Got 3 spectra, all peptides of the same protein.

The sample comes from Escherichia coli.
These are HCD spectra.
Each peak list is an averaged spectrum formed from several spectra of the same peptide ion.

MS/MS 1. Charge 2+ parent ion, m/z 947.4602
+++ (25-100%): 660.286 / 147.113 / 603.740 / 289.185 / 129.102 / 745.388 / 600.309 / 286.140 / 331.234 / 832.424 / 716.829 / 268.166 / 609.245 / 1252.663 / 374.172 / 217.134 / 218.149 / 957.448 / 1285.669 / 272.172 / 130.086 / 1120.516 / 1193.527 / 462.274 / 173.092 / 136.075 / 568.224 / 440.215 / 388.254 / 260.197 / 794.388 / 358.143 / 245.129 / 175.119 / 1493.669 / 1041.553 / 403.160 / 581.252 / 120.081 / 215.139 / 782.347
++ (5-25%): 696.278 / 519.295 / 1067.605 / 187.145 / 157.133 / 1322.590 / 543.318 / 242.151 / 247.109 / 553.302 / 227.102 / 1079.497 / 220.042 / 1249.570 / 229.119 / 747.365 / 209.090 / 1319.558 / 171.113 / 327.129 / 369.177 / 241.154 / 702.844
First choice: C[+39.9949]AISGHSMGGHGALIMALK
Estimated confidence: almost certain
Identified fragments:
  660.286 b14++
  147.113 y1+
  603.740 b13++
  129.102 y1-H2O+
  331.234 y3+
  716.829 b15++
  609.245 b6+
  1285.669 y13+
  130.086 y1-NH3+
  462.274 y4+
  568.224 b12++
  260.197 y2+
  581.252 a6+
  782.347 b16++
  696.278 b7+
  1067.605 y11+
  242.151 internal GAL
  1319.558 b14+

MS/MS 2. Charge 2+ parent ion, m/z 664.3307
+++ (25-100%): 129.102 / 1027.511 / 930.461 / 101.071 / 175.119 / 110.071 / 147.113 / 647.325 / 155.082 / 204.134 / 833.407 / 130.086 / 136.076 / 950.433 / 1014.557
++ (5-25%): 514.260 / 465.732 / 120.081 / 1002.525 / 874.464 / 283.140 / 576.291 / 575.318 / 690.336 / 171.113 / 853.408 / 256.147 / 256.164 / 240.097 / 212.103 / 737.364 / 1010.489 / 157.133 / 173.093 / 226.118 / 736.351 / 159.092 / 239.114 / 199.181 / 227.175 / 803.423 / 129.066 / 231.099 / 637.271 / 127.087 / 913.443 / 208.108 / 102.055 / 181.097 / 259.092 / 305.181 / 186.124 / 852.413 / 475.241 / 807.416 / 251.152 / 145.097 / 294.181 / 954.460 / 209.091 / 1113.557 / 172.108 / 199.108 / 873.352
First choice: ATQPPWATHYR
Estimated confidence: almost certain
Identified fragments:
  1027.511 y8+
  930.461 y7+
  101.071 imm. Q
  175.119 y1+
  110.071 imm. H
  647.325 y5+
  155.082 b2-H2O+
  833.407 y6+
  136.076 imm. Y
  514.260 y8++
  465.732 y7++
  283.140 b3-H2O+
  576.291 y4+
  690.336 internal PPWATH
  1010.489 y8-NH3+
  173.093 b2+
  226.118 internal QP
  159.092 imm. W
  239.114 internal TH
  913.443 y7-NH3+
  475.241 y3+
  145.097 a2+

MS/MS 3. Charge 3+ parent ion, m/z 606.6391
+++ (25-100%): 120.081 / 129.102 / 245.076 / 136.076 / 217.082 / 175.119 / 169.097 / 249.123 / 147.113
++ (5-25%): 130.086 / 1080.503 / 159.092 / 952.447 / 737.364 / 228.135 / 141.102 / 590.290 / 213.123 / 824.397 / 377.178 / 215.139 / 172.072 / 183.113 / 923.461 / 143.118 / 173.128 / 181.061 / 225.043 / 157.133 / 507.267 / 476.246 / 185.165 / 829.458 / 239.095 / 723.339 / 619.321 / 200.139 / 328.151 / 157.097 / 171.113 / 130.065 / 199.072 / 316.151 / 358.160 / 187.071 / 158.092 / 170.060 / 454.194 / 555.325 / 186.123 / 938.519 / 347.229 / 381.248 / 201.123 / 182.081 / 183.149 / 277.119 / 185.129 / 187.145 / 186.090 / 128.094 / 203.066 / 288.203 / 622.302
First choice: DELPALVQSQFNVSDR
Estimated confidence: almost certain
Identified fragments:
  120.081 imm. F
  245.076 b2+
  217.082 a2+
  175.119 y1+
  1080.503 y9+
  952.447 y8+
  737.364 y6+
  590.290 y5+
  377.178 y3+
  476.246 y4+
  358.160 b3+
  158.092 y1-NH3+
  381.248 internal PALV

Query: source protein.
S-formylglutathione hydrolase YeiG (yeiG, P33018).

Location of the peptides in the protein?
ATQPPWATHYR (106-116), DELPALVQSQFNVSDR (123-138), CAISGHSMGGHGALIMALK (139-157).

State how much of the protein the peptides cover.
17% of the sequence (46 out of 278 residues).